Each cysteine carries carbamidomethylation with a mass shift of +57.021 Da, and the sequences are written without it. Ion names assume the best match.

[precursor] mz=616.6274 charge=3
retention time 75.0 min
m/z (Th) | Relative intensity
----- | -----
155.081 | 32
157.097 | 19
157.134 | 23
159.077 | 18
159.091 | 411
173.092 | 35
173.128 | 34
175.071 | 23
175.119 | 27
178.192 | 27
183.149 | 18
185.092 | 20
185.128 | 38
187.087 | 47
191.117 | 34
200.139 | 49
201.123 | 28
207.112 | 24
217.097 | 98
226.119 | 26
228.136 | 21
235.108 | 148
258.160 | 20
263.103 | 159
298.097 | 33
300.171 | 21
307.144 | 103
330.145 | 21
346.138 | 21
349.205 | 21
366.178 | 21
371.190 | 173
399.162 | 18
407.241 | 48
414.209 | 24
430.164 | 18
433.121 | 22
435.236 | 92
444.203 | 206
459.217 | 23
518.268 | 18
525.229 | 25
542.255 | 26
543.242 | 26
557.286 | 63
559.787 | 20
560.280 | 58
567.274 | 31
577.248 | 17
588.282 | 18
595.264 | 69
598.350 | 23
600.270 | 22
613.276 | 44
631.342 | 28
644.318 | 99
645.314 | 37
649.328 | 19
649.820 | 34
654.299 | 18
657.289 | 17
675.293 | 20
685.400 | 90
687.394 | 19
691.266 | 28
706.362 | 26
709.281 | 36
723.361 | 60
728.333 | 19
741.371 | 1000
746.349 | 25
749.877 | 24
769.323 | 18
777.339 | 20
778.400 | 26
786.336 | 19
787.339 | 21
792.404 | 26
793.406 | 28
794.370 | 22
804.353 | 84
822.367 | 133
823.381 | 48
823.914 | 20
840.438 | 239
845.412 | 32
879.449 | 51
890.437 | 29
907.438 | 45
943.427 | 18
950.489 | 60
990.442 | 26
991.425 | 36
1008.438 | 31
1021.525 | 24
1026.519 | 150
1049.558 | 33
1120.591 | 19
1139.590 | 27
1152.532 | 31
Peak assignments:
  307.144 y2
  444.203 y3
  557.286 y4
  644.318 y5
  741.371 y6
  371.190 y6(2+)
  840.438 y7
  1026.519 y8
  263.103 b2
  709.281 b7
  822.367 b8
  1008.438 b9
  723.361 y6-H2O
  346.138 b3-H2O
  691.266 b7-H2O
  804.353 b8-H2O
  235.108 a2
  794.370 a8
  157.097 internal PS-CO
  159.077 internal TG
  173.128 internal SI-CO
  175.071 internal SS
  185.092 internal PS
  200.139 internal NL-CO
  201.123 internal SI
  228.136 internal NL
  298.097 internal HC
  300.171 internal LW
  435.236 internal PSIH
  595.264 internal PSIHC
  159.091 immonium W
Peptide call: FDTGSSNLWVPSIHCK
Assignment confidence: near certain
Error: -3.7 ppm
Intensity explained: 64%
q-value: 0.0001
Protein: Cathepsin D (CTSD, P07339)
Position in protein: 96-111
Specificity: one end was not made by the enzyme

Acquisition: Origin (species): Homo sapiens. The sample: material: retinal pigment epithelium, organelle-enriched fraction; clinical group: no AMD (Minnesota Grading System stage 1). Proteins were subjected to digestion with trypsin. These spectra were measured on Orbitrap Fusion Lumos.